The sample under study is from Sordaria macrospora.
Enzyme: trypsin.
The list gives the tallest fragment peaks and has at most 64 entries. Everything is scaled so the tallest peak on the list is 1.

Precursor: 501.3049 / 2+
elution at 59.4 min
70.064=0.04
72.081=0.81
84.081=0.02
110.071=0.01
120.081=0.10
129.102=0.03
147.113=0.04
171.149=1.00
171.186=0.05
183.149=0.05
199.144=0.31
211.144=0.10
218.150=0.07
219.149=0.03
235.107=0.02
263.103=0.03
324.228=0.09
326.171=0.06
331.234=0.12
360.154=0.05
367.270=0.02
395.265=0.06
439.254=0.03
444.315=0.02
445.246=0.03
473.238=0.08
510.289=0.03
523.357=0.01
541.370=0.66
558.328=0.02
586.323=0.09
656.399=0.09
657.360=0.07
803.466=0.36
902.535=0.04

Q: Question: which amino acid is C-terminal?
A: It is lysine (K).

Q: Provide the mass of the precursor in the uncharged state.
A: That works out to 1000.595 Da: (m/z − 1.00728) × 2.

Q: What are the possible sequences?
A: VVFDPLLAK
Match probability: 0.99

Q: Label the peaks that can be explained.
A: 171.149 -> a2, 72.081 -> imm V, 541.370 -> y5, 803.466 -> y7, 199.144 -> b2, 331.234 -> y3, 120.081 -> imm F, 211.144 -> internal PL, 324.228 -> internal PLL, 656.399 -> y6, 473.238 -> internal FDPL, 218.150 -> y2, 395.265 -> internal PLLA, 326.171 -> internal DPL, 183.149 -> internal PL-CO, 360.154 -> internal FDP, 70.064 -> imm P, 902.535 -> y8, 147.113 -> y1, 439.254 -> internal DPLL, 263.103 -> internal FD, 129.102 -> y1-H2O, 235.107 -> internal FD-CO, 84.081 -> imm K-NH3, 444.315 -> y4